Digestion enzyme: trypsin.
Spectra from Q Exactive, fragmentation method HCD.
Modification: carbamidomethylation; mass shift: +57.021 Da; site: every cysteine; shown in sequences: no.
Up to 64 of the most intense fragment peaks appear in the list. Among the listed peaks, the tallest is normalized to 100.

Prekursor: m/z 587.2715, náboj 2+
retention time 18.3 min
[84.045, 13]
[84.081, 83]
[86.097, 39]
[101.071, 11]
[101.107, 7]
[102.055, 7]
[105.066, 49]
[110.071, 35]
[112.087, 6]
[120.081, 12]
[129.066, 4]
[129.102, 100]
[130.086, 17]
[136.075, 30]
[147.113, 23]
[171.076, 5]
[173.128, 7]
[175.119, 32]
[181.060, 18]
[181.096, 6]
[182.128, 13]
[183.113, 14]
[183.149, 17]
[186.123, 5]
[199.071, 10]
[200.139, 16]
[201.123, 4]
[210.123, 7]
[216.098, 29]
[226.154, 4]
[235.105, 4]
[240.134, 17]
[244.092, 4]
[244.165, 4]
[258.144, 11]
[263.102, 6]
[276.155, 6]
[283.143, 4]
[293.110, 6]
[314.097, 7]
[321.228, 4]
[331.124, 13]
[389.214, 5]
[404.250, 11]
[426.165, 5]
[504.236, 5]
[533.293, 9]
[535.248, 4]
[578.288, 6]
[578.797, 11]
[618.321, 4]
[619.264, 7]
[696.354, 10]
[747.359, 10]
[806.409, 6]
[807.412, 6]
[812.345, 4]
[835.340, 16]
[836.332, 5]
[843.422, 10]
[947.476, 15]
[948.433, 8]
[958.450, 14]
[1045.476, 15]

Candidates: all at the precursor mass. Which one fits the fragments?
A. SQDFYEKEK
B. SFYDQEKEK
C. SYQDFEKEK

A (SQDFYEKEK). Looking at matched b and y ions, we get 9 for A, 5 for B and 4 for C.

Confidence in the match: 90%
Assignments: {"y1-H2O": 129.102, "immonium K-NH3": 84.081, "immonium Y": 136.075, "b2": 216.098, "y1": 147.113, "y1-NH3": 130.086, "y7": 958.450, "immonium E-H2O": 84.045, "b3": 331.124, "immonium F": 120.081, "y2-H2O": 258.144, "immonium Q": 101.071, "y3": 404.250, "y5": 696.354, "b2-NH3": 199.071, "y6": 843.422, "y4": 533.293, "immonium E": 102.055, "b3-NH3": 314.097, "immonium K": 101.107, "y2": 276.155, "DFY internal": 426.165, "y8-NH3^2": 535.248}